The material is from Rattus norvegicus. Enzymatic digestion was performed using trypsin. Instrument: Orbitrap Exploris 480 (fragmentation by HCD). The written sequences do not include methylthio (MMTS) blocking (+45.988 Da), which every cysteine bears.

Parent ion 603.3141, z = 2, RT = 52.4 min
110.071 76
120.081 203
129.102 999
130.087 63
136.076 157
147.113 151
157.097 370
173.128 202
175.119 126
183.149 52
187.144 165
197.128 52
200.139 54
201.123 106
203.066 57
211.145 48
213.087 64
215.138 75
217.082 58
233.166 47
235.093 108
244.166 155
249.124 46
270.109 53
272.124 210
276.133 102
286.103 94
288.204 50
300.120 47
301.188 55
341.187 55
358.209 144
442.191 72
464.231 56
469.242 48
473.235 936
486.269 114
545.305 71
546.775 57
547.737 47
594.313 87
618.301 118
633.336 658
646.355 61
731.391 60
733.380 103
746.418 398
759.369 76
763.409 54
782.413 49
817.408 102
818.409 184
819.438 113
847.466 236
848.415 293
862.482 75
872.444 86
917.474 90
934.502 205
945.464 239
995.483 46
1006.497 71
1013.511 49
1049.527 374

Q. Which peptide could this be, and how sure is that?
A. GVDSTIFQNPK
Chance of being right: 99%

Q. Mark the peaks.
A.
- F immonium, 120.08
- a2, 129.10
- y1-NH3, 130.09
- y1, 147.11
- b2, 157.10
- internal TI-CO, 187.14
- internal TI-H2O, 197.13
- internal DS, 203.07
- internal TI, 215.14
- y2, 244.17
- b3, 272.12
- internal FQ, 276.13
- y3, 358.21
- b5-H2O, 442.19
- y4-NH3, 469.24
- y4, 486.27
- y5, 633.34
- y6, 746.42
- y7, 847.47
- b8, 848.42
- y8-NH3, 917.47
- y8, 934.50
- y9, 1049.53